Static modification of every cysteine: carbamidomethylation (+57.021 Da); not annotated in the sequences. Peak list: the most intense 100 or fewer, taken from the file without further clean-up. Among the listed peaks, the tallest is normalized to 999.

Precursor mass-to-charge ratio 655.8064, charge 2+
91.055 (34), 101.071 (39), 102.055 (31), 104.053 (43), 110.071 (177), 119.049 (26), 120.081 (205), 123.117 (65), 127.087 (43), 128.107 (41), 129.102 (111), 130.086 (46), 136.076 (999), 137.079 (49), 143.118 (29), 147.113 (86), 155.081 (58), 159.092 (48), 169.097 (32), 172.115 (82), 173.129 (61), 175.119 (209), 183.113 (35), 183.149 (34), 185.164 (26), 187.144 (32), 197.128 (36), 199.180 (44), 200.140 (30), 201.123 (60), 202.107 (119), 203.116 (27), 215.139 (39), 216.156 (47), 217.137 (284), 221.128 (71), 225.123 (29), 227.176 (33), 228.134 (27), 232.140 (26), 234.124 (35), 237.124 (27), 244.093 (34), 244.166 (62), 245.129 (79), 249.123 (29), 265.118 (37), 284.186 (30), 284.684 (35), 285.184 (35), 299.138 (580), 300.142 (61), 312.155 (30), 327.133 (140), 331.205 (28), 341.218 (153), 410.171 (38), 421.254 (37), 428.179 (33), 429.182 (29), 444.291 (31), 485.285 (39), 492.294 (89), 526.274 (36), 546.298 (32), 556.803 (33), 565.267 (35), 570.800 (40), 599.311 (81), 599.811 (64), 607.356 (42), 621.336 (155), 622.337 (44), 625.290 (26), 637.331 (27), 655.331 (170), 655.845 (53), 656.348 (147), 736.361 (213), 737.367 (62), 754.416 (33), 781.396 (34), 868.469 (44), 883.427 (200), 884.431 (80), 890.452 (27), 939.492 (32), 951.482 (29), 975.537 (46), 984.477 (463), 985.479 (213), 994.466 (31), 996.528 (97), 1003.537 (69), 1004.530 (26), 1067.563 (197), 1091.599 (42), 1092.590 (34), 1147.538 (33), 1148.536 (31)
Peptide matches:
#1 YYTFDEAFVR	high
Modifications: none | Calculated monoisotopic mass: 1309.5979 Da | Intensity explained: 51% | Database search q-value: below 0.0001 | Protein: Acidic fibroblast growth factor intracellular-binding protein (Fibp, Q9JI19) | Residues whose order the peaks leave open: F8-V9
Interpreted peaks: 102.06 immonium E, 120.08 immonium F, 136.08 immonium Y, 137.08 immonium Y 13C, 175.12 y1, 221.13 internal TF-CO, 237.12 internal YT-CO, 249.12 internal TF, 265.12 internal YT, 299.14 a2, 300.14 a2 13C, 327.13 b2, 410.17 b3-H2O, 421.25 y3, 428.18 b3, 492.29 y4, 565.27 y9-H2O++, 621.34 y5, 622.34 y5 13C, 736.36 y6, 737.37 y6 13C, 883.43 y7, 884.43 y7 13C, 984.48 y8, 985.48 y8 13C, 1147.54 y9, 1148.54 y9 13C

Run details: The biological source of the sample is Mus musculus. Sample conditions: strain: C57BL/6; material: jejunum enterocytes. Enzyme used for proteolysis: trypsin. The fragments were produced by HCD.